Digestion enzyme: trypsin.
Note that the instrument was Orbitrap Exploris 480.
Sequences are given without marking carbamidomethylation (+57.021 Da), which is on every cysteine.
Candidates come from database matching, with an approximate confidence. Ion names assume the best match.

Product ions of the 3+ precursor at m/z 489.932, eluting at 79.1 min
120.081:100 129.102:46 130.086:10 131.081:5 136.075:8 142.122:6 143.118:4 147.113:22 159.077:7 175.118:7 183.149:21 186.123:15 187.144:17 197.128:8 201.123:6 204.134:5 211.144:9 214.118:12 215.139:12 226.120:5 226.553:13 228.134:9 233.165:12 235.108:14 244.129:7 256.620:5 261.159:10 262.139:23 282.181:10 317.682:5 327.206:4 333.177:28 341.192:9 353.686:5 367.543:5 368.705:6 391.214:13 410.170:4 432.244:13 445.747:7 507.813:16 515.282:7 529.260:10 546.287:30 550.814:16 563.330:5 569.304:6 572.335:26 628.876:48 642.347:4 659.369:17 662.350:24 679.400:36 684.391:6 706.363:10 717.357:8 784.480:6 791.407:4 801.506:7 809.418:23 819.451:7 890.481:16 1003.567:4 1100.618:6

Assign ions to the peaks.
[(147.113, "y(1)"), (262.139, "y(2)"), (333.177, "y(3)"), (432.244, "y(4)"), (546.287, "y(5)"), (659.369, "y(6)"), (159.077, "b(2)"), (515.282, "b(5)"), (662.350, "b(6)"), (809.418, "b(7)"), (129.102, "y(1)-H2O"), (130.086, "y(1)-NH3"), (244.129, "y(2)-H2O"), (529.260, "y(5)-NH3"), (642.347, "y(6)-NH3"), (791.407, "b(7)-H2O"), (131.081, "a(2)"), (410.170, "internal DFF"), (120.081, "immonium F")]

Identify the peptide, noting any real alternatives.
TGLKDFFLNVADK
Confidence: very high, 99%

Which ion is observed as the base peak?
The signal at m/z 120.081 is annotated immonium F: the immonium ion of phenylalanine.

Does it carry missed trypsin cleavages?
It contains 1, located after K4.

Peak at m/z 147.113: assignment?
The peak at m/z 147.113 is the ion y(1), which here means the last residue (K), charge 1+.

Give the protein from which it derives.
Type-2 restriction enzyme (Ferpe_1710, H9UE23), residues 136 to 148.